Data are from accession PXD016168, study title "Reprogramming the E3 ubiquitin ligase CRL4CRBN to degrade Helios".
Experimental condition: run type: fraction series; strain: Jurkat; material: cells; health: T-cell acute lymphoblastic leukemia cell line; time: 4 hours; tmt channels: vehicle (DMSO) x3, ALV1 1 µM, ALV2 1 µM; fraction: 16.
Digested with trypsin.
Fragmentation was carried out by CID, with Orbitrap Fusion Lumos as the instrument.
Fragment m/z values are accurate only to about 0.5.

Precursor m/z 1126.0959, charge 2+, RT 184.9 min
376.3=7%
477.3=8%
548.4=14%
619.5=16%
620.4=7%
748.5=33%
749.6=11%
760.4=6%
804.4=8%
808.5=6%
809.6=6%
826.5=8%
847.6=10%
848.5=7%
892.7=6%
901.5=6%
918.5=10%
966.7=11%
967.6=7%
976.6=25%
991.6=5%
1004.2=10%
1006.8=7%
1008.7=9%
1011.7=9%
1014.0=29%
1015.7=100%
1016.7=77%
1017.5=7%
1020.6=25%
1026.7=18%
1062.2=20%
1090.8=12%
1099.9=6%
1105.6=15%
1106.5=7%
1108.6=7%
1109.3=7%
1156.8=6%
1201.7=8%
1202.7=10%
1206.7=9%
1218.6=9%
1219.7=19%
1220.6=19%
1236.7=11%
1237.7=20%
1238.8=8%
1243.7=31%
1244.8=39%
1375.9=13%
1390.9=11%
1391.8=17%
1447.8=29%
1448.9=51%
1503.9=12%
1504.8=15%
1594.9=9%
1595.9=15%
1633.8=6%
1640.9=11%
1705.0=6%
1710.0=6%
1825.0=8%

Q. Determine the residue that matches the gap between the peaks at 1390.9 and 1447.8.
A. Observed difference: 56.9. Matching residue: glycine (G). Residue mass: 57.0.

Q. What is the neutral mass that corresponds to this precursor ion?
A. 2250.177 Da, from (m/z − 1.00728) × 2.

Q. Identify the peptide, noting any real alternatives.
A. LVSQDNFGFDLPAVEAATK[+229.1629], 99%

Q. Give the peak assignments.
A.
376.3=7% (y1)
477.3=8% (y2)
548.4=14% (y3)
619.5=16% (y4)
620.4=7% (y4 13C)
748.5=33% (y5)
749.6=11% (y5 13C)
760.4=6% (?)
804.4=8% (b7)
808.5=6% (?)
809.6=6% (?)
826.5=8% (?)
847.6=10% (y6)
848.5=7% (?)
892.7=6% (?)
901.5=6% (y7-NH3)
918.5=10% (y7)
966.7=11% (?)
967.6=7% (?)
976.6=25% (y16^2)
991.6=5% (b9-NH3)
1004.2=10% (?)
1006.8=7% (?)
1008.7=9% (?)
1011.7=9% (?)
1014.0=29% (?)
1015.7=100% (y8)
1016.7=77% (y8 13C)
1017.5=7% (?)
1020.6=25% (?)
1026.7=18% (?)
1062.2=20% (?)
1090.8=12% (?)
1099.9=6% (?)
1105.6=15% (b10-H2O)
1106.5=7% (?)
1108.6=7% (?)
1109.3=7% (?)
1156.8=6% (?)
1201.7=8% (?)
1202.7=10% (?)
1206.7=9% (?)
1218.6=9% (b11-H2O)
1219.7=19% (b11-NH3)
1220.6=19% (?)
1236.7=11% (b11)
1237.7=20% (?)
1238.8=8% (?)
1243.7=31% (y10)
1244.8=39% (?)
1375.9=13% (?)
1390.9=11% (y11)
1391.8=17% (?)
1447.8=29% (y12)
1448.9=51% (?)
1503.9=12% (b14)
1504.8=15% (?)
1594.9=9% (y13)
1595.9=15% (?)
1633.8=6% (?)
1640.9=11% (?)
1705.0=6% (?)
1710.0=6% (?)
1825.0=8% (?)

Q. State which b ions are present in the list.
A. b7, b11 and b14.